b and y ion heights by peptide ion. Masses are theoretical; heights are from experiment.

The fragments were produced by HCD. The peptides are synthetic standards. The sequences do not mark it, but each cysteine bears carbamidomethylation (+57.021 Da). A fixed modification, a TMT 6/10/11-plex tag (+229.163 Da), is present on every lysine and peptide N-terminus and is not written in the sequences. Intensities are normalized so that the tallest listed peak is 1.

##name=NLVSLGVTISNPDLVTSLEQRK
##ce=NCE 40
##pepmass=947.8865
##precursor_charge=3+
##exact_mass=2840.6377
#ProductMz | RelativeIntensity | assignment
344.213 | 0.415 | b1
376.276 | 1.000 | y1
457.297 | 0.539 | b2
556.366 | 0.446 | b3
643.398 | 0.523 | b4
651.901 | 0.261 | y9^2+
660.435 | 0.154 | y3
756.482 | 0.308 | b5
757.941 | 0.138 | y11^2+
813.503 | 0.615 | b6
912.572 | 0.246 | b7
1013.619 | 0.200 | b8
1090.642 | 0.261 | y7
1189.710 | 0.215 | y8
1302.794 | 0.200 | y9
1514.874 | 0.215 | y11
1715.949 | 0.092 | y13
//

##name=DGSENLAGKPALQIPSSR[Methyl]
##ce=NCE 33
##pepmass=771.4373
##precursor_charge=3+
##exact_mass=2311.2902
#ProductMz | RelativeIntensity | assignment
189.135 | 0.130 | y1
276.167 | 0.010 | y2
345.197 | 1.000 | b1
402.219 | 0.010 | b2
460.251 | 0.160 | y4
489.251 | 0.010 | b3
491.788 | 0.030 | y9^2+
573.336 | 0.040 | y5
618.293 | 0.030 | b4
665.872 | 0.790 | b9^2+
670.417 | 0.050 | y10^2+
698.927 | 0.130 | y11^2+
701.394 | 0.060 | y6
714.398 | 0.020 | b10^2+
732.336 | 0.080 | b5
734.446 | 0.080 | y12^2+
749.917 | 0.090 | b11^2+
790.988 | 0.030 | y13^2+
806.459 | 0.080 | b12^2+
814.478 | 0.040 | y7
845.420 | 0.040 | b6
848.009 | 0.060 | y14^2+
870.488 | 0.170 | b13^2+
885.515 | 0.020 | y8
916.457 | 0.050 | b7
927.030 | 0.140 | b14^2+
956.047 | 0.020 | y16^2+
973.479 | 0.020 | b8
975.557 | 0.010 | b15^2+
982.568 | 0.280 | y9
984.557 | 0.520 | y17^2+
1019.073 | 0.050 | b16^2+
1062.589 | 0.020 | b17^2+
//

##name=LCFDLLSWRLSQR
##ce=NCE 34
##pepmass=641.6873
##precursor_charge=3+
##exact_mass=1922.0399
#ProductMz | RelativeIntensity | assignment
175.119 | 0.190 | y1
343.254 | 0.079 | b1
390.210 | 0.016 | y3
466.757 | 0.016 | y7^2+
503.285 | 0.159 | b2
523.299 | 0.032 | y8^2+
579.841 | 1.000 | y9^2+
637.354 | 0.032 | y10^2+
650.353 | 0.032 | b3
710.884 | 0.079 | b9^2+
765.380 | 0.587 | b4
790.904 | 0.079 | y12^2+
810.942 | 0.032 | b11^2+
874.971 | 0.175 | b12^2+
878.464 | 0.190 | b5
991.548 | 0.048 | b6
1078.580 | 0.032 | b7
//

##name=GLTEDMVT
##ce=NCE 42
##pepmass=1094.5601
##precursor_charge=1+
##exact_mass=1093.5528
#ProductMz | RelativeIntensity | assignment
287.192 | 0.650 | b1
400.276 | 0.370 | b2
501.323 | 0.190 | b3
630.366 | 0.190 | b4
745.393 | 1.000 | b5
876.433 | 0.050 | b6
//

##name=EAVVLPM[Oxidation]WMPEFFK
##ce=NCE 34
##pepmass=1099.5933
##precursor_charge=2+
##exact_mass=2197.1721
#ProductMz | RelativeIntensity | assignment
359.213 | 0.150 | b1
376.276 | 0.150 | y1
430.250 | 0.270 | b2
523.344 | 0.100 | y2
529.318 | 0.570 | b3
628.387 | 0.920 | b4
670.413 | 0.110 | y3
729.362 | 0.040 | y9^2+
741.471 | 1.000 | b5
785.904 | 0.010 | y10^2+
799.455 | 0.010 | y4
838.524 | 0.010 | b6
896.508 | 0.460 | y5
985.559 | 0.020 | b7
1027.548 | 0.080 | y6
1171.638 | 0.020 | b8
1213.628 | 0.050 | y7
1302.679 | 0.030 | b9
1457.716 | 0.110 | y9
1570.800 | 0.020 | y10
//

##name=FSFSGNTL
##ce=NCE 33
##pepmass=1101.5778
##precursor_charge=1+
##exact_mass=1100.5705
#ProductMz | RelativeIntensity | assignment
233.150 | 0.030 | y2
347.193 | 0.010 | y3
377.239 | 0.980 | b1
464.271 | 1.000 | b2
491.246 | 0.020 | y5
611.339 | 0.730 | b3
638.314 | 0.010 | y6
698.371 | 0.610 | b4
725.346 | 0.020 | y7
755.393 | 0.350 | b5
869.435 | 0.670 | b6
970.483 | 0.300 | b7
//

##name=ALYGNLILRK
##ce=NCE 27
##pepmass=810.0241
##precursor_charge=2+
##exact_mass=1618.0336
#ProductMz | RelativeIntensity | assignment
301.207 | 0.830 | b1
376.276 | 0.960 | y1
414.291 | 1.000 | b2
532.377 | 0.280 | y2
577.355 | 0.690 | b3
622.390 | 0.580 | b9^2+
645.461 | 0.190 | y3
659.924 | 0.240 | y9^2+
748.419 | 0.200 | b5
758.545 | 0.250 | y4
985.672 | 0.270 | y6
1042.693 | 0.580 | y7
1087.671 | 0.140 | b8
1205.757 | 0.500 | y8
1243.772 | 0.480 | b9
1318.841 | 0.450 | y9
//

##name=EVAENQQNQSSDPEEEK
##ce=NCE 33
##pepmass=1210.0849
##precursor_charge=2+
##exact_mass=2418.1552
#ProductMz | RelativeIntensity | assignment
359.213 | 0.140 | b1
376.276 | 0.175 | y1
458.281 | 0.158 | b2
505.318 | 0.123 | y2
529.318 | 0.123 | b3
634.361 | 0.105 | y3
658.361 | 0.158 | b4
772.404 | 0.105 | b5
860.456 | 1.000 | y5
900.462 | 0.105 | b6
975.483 | 0.053 | y6
1028.521 | 0.088 | b7
1062.515 | 0.053 | y7
1142.564 | 0.053 | b8
1149.547 | 0.088 | y8
1270.623 | 0.053 | b9
1277.606 | 0.018 | y9
1357.655 | 0.035 | b10
1391.649 | 0.035 | y10
1559.714 | 0.175 | b12
//

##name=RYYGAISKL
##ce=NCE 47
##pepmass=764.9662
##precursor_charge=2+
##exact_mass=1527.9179
#ProductMz | RelativeIntensity | assignment
386.271 | 1.000 | b1
489.360 | 0.250 | y2
549.335 | 0.110 | b2
576.392 | 0.590 | y3
689.476 | 0.140 | y4
712.398 | 0.090 | b3
760.513 | 0.070 | y5
769.419 | 0.170 | b4
817.534 | 0.190 | y6
840.457 | 0.200 | b5
980.598 | 0.070 | y7
1040.573 | 0.150 | b7
1143.661 | 0.090 | y8
//

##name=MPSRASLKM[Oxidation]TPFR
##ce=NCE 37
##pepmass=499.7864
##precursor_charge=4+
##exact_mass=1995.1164
#ProductMz | RelativeIntensity | assignment
175.119 | 1.000 | y1
210.124 | 0.045 | y3^2+
322.187 | 0.030 | y2
342.199 | 0.015 | y6^3+
351.202 | 0.348 | b4^2+
361.211 | 0.651 | b1
386.720 | 0.030 | b5^2+
419.240 | 0.985 | y3
430.237 | 0.091 | b6^2+
443.941 | 0.303 | b8^3+
484.617 | 0.030 | y10^3+
486.779 | 0.030 | b7^2+
492.953 | 0.076 | b9^3+
512.794 | 0.045 | y6^2+
520.288 | 0.136 | y4
526.635 | 0.182 | b10^3+
545.295 | 0.197 | b3
545.978 | 0.061 | y12^3+
569.336 | 0.106 | y7^2+
608.009 | 0.136 | b12^3+
612.852 | 0.121 | y8^2+
648.371 | 0.136 | y9^2+
972.550 | 0.030 | b7
//